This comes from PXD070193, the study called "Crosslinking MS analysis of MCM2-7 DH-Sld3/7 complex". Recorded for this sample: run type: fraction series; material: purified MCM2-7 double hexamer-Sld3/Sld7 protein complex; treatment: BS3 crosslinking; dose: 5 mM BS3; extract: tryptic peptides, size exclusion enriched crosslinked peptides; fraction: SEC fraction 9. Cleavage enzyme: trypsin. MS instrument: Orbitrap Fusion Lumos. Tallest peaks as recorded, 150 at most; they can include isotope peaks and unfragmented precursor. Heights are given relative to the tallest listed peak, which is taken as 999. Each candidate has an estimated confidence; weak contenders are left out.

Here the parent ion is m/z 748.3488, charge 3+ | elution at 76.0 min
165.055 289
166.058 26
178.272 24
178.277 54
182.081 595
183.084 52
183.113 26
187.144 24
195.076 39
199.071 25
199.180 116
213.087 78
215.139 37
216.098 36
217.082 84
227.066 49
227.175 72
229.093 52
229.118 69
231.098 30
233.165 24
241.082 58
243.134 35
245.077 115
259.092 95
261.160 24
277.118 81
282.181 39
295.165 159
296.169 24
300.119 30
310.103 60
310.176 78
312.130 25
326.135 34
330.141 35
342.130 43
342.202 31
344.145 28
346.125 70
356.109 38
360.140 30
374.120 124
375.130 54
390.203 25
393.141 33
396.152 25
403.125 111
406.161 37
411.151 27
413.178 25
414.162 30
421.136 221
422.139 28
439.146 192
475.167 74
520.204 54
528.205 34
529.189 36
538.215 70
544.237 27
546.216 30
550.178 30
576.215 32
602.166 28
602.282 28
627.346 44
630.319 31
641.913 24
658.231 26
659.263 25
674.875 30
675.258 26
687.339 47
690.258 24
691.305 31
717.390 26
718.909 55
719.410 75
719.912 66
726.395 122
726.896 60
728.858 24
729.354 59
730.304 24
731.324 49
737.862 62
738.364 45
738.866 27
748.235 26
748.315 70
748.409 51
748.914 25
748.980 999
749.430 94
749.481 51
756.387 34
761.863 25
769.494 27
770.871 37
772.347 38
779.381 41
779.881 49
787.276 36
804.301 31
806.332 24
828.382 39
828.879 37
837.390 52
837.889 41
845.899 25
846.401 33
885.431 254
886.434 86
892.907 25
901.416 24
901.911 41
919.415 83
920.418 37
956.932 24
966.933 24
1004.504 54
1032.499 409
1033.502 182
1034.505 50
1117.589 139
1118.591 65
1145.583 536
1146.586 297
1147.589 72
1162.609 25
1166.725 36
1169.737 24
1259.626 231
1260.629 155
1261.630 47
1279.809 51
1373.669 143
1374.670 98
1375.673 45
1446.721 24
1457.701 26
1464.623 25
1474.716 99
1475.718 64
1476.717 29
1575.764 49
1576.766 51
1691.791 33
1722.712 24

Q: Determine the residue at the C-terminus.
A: Y, that is, tyrosine.

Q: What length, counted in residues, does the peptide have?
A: 18 residues.

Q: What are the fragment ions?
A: 182.08 [y(1)]; 183.08 [y(1) M+1]; 199.07 [TD-H2O internal]; 199.18 [a(2)]; 215.14 [EL-CO internal]; 216.10 [NT internal]; 217.08 [TD internal]; 227.07 [DE-H2O internal]; 227.18 [b(2)]; 229.09 [NN internal]; 229.12 [LD internal]; 231.10 [EE-CO internal]; 233.17 [FI-CO internal]; 241.08 [EE-H2O internal]; 243.13 [EL internal]; 245.08 [DE internal]; 259.09 [EE internal]; 261.16 [FI internal]; 277.12 [EF internal]; 295.17 [y(2)]; 296.17 [y(2) M+1]; 312.13 [NNT-H2O internal]; 330.14 [NNT internal]; 342.20 [b(3)]; 346.13 [TDE internal]; 356.11 [DEE-H2O internal]; 374.12 [DEE internal]; 390.20 [EFI internal]; 406.16 [EEF internal]; 475.17 [TDEE internal]; 544.24 [EREE internal]; 627.35 [b(5)]; 630.32 [b(10)(2+)]; 687.34 [b(11)(2+)]; 728.86 [b(12)-H2O(2+)]; 729.35 [b(12)-NH3(2+)]; 737.86 [b(12)(2+)]; 738.36 [b(12)(2+) M+1]; 738.87 [b(12)(2+) M+2]; 756.39 [b(6)]; 779.38 [b(13)-H2O(2+)]; 779.88 [b(13)-H2O(2+) M+1]; 837.39 [b(14)-NH3(2+)]; 837.89 [b(14)-NH3(2+) M+1]; 845.90 [b(14)(2+)]; 846.40 [b(14)(2+) M+1]; 885.43 [b(7)]; 886.43 [b(7) M+1]; 901.42 [b(15)-H2O(2+)]; 901.91 [b(15)-NH3(2+)]; 1004.50 [a(8)]; 1032.50 [b(8)]; 1033.50 [b(8) M+1]; 1034.51 [b(8) M+2]; 1117.59 [a(9)]; 1118.59 [a(9) M+1]; 1145.58 [b(9)]; 1146.59 [b(9) M+1]; 1147.59 [b(9) M+2]; 1259.63 [b(10)]; 1260.63 [b(10) M+1]; 1261.63 [b(10) M+2]; 1373.67 [b(11)]; 1374.67 [b(11) M+1]; 1375.67 [b(11) M+2]; 1446.72 [a(12)]; 1457.70 [b(12)-NH3]; 1474.72 [b(12)]; 1475.72 [b(12) M+1]; 1476.72 [b(12) M+2]; 1575.76 [b(13)]; 1576.77 [b(13) M+1]

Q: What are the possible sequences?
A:
- ILDEREEFINNTTDEELY, 99%

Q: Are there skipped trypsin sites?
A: The count is 1, after R5.

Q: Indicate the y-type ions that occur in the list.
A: y1 and y2.